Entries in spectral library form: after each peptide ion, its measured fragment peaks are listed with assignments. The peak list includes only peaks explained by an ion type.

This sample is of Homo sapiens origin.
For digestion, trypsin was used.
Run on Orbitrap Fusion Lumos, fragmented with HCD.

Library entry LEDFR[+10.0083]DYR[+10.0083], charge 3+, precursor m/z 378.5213
120.081 13% imm F
136.075 7% imm Y
185.127 15% y1
215.139 11% a2
243.134 2% b2
314.185 2% FR[+10.0083] internal
330.169 6% a3
348.191 100% y2
388.702 65% y5²⁺
429.213 31% DFR[+10.0083] internal
446.215 10% y6²⁺
463.219 9% y3
501.732 6% y7-H2O²⁺
510.738 18% y7²⁺
544.240 10% DFR[+10.0083]D internal
558.257 3% EDFR[+10.0083] internal
592.275 3% FR[+10.0083]DY internal
Certainty: 99%

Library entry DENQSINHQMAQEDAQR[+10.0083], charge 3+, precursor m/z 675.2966
185.128 20% y1
217.083 81% a2
243.110 21% NQ internal
245.078 51% b2
384.226 46% y3
499.254 39% y4
612.283 34% y10²⁺
628.297 59% y5
669.302 39% y11²⁺
739.333 21% y6-NH3
756.358 68% y6
760.852 26% y13-NH3²⁺
769.363 100% y13²⁺
824.387 21% y14-H2O²⁺
824.881 41% y14-NH3²⁺
827.395 89% y7
881.903 27% y15-NH3²⁺
890.415 66% y15²⁺
958.437 72% y8
1069.469 20% y9-NH3
1086.495 56% y9
Certainty: 99%

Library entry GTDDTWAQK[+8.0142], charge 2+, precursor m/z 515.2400
131.081 41% a2
137.116 15% y1-H2O
141.066 23% b2-H2O
155.127 22% y1
159.076 29% b2
159.092 11% imm W
256.093 15% b3-H2O
265.175 8% y2-H2O
266.159 18% y2-NH3
283.186 18% y2
354.224 34% y3
506.237 17% p-H2O²⁺
540.303 26% y4
641.351 33% y5
756.377 44% y6
853.395 12% y7-H2O
871.404 100% y7
Certainty: 99%